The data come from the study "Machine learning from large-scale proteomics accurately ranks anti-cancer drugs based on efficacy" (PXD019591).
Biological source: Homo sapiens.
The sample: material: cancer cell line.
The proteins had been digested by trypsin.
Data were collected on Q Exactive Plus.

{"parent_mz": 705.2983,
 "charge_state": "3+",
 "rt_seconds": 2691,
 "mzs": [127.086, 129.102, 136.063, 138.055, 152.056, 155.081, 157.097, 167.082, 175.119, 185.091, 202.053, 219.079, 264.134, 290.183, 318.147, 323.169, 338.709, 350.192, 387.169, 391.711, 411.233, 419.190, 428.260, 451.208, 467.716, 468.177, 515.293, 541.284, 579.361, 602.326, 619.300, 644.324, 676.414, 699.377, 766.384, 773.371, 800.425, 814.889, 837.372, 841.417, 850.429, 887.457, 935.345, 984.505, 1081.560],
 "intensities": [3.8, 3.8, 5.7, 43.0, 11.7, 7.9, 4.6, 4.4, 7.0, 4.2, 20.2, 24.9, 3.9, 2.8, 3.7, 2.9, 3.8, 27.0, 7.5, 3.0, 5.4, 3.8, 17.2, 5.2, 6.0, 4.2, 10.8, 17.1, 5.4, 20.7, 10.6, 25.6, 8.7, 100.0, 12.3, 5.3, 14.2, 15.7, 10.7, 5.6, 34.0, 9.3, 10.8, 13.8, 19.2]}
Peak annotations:
175.12	y_1+
428.26	y_4+
515.29	y_5+
602.33	y_6+
699.38	y_7+
350.19	y_7++
800.43	y_8+
887.46	y_9+
984.51	y_10+
1081.56	y_11+
541.28	y_11++
219.08	b_2+
318.15	b_3+
411.23	y_4-NH3+
391.71	y_8-H2O++
644.32	y_13-H3PO4++
766.38	y_15-H3PO4++
155.08	b_2-CH4SO+
387.17	b_4-H3PO4+
935.35	b_8-H3PO4+
468.18	b_8-H3PO4++
129.10	GV-CO internal
157.10	GV internal
167.08	PS-H2O internal
185.09	PS internal
ID: AM(ox)VS(ph)PFHS(ph)PPSTPSSPGVR - secure
PTMs: oxidation on M2, phosphorylation on S4 and phosphorylation on S8
Chemical formula: C85H134N24O33P2S
Calculated monoisotopic mass: 2112.8741 Da
Precursor mass error: -0.5 ppm
Intensity explained: 64%
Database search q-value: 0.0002
Protein match: CapZ-interacting protein (RCSD1, Q6JBY9)
Protein's organism: Homo sapiens
Neutral mass: 2112.873 Da
Order taken from the database: A1-M2, S4-S8, P16-V18